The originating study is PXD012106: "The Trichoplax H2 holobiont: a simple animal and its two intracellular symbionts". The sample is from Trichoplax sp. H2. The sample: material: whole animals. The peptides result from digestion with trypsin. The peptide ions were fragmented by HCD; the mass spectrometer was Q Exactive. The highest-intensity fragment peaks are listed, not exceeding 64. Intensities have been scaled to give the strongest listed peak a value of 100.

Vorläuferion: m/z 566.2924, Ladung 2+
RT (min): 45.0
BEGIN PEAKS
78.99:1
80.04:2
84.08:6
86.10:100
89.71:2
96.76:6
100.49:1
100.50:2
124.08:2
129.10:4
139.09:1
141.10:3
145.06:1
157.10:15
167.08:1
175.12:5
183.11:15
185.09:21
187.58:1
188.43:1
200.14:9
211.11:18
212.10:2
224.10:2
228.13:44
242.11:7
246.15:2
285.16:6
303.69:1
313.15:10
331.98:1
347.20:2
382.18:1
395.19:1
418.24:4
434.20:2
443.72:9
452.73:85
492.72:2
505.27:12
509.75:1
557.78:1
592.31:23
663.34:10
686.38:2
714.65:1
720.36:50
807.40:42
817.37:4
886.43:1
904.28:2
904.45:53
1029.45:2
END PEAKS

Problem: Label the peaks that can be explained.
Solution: 175.12: y1, 246.15: y2, 347.20: y3, 418.24: y4, 505.27: y5, 592.31: y6, 663.34: y7, 720.36: y8, 807.40: y9, 904.45: y10, 452.73: y10++, 509.75: y11++, 228.13: b2, 886.43: b10, 443.72: y10-H2O++, 211.11: b2-NH3, 395.19: b4-NH3, 200.14: a2, 557.78: precursor-NH3++, 145.06: internal SG, 157.10: internal PS-CO, 167.08: internal PS-H2O, 185.09: internal PS, 212.10: internal NP, 224.10: internal PSG-H2O, 242.11: internal PSG, 313.15: internal PSGA, 86.10: immonium L/I

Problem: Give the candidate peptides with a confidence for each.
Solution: INPSGASSATAR
Est. probability: 99%

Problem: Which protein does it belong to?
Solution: Lysozyme g (TRIADDRAFT_63166, B3RIZ1, Trichoplax adhaerens), residues 3 to 14.

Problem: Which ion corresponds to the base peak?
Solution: m/z 86.10 corresponds to immonium L/I, i.e. the immonium ion of leucine or isoleucine.